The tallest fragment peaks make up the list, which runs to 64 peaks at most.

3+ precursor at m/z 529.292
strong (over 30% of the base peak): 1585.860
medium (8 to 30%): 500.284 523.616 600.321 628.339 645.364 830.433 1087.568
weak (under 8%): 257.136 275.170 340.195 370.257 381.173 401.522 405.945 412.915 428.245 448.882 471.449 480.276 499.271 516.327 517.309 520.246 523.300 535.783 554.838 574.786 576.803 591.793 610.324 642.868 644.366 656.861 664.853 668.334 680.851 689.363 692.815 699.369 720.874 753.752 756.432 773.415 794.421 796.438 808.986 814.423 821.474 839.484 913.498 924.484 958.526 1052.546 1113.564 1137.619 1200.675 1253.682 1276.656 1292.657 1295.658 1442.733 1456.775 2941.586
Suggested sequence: RLTEQKGEQQIQK 99%
Modifications: none
Chemical formula: C66H116N22O23
Theoretical neutral mass: 1584.8584 Da
Species: Homo sapiens
Order taken from the database: R1-E4, Q10-I11, Q12-K13
Interpreted peaks:
ion	m/z
y2+	275.170
b4+	500.284
precursor-NH3+++	523.616
b9++	535.783
b5-H2O+	610.324
b5+	628.339
y5+	644.366
b6+	756.432
y6+	773.415
y7+	830.433
b8-H2O+	924.484
y8+	958.526
b9-H2O+	1052.546
precursor+	1585.860

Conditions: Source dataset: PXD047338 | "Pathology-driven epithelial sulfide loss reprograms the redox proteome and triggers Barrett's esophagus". The sample material stems from Homo sapiens. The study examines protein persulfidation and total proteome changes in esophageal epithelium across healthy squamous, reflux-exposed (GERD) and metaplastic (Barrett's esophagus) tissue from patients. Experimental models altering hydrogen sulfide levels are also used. The sample was digested using trypsin. Recorded on timsTOF Pro 2.